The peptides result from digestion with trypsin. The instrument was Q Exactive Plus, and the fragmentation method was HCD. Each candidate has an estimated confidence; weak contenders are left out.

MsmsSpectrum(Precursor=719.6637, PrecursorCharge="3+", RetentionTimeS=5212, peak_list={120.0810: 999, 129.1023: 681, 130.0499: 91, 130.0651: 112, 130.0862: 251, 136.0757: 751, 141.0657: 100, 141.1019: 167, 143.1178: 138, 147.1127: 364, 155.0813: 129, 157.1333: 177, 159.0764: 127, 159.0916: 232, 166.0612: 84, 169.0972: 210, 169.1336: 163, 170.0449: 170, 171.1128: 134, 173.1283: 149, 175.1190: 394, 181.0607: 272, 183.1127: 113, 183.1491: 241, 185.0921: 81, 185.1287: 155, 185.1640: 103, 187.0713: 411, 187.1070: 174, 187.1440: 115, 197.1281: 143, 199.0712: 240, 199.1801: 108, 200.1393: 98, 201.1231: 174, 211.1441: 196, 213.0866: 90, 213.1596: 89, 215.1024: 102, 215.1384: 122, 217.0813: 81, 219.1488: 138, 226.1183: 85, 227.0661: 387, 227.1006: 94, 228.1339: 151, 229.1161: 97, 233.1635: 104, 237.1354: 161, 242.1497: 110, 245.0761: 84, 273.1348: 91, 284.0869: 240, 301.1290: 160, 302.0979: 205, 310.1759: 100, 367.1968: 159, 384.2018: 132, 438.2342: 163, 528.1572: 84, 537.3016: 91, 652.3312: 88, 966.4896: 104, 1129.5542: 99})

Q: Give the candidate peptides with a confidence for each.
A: EDGEDVFVHYSNIDVAGYK (confident, 99%)

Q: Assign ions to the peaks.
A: 147.11 -> y1 | 310.18 -> y2 | 367.20 -> y3 | 438.23 -> y4 | 537.30 -> y5 | 652.33 -> y6 | 966.49 -> y9 | 1129.55 -> y10 | 245.08 -> b2 | 302.10 -> b3 | 129.10 -> y1-H2O | 130.09 -> y1-NH3 | 227.07 -> b2-H2O | 284.09 -> b3-H2O | 528.16 -> b5-H2O | 217.08 -> a2 | 228.13 -> internal VAG | 384.20 -> internal FVH | 120.08 -> imm(F) | 136.08 -> imm(Y)